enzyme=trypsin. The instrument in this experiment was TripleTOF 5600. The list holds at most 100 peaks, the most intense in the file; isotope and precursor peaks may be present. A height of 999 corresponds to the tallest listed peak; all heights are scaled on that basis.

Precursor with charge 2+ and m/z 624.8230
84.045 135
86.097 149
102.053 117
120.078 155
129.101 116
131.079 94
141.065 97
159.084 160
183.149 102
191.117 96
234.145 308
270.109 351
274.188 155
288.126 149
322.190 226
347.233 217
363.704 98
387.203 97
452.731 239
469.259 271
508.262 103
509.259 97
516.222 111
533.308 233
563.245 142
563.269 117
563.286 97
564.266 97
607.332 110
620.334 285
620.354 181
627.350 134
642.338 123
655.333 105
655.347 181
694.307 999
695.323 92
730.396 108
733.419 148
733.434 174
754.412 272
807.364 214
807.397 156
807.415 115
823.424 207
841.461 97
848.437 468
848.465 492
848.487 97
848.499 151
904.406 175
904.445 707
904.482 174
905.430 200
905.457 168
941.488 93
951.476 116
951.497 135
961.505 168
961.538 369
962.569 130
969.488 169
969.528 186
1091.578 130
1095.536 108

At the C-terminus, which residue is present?
Residue: lysine (K).

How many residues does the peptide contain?
Number of residues: 11.

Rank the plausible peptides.
#1 GTELDLSWISK (confidence 0.99)

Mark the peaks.
* 84.045 = imm E-H2O
* 86.097 = imm L/I
* 129.101 = y1-H2O
* 131.079 = a2
* 141.065 = b2-H2O
* 234.145 = y2
* 270.109 = b3-H2O
* 347.233 = y3
* 387.203 = int. LSW
* 516.222 = b5
* 533.308 = y4
* 620.334 = y5
* 733.419 = y6
* 848.465 = y7
* 961.538 = y8

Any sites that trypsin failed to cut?
None were missed.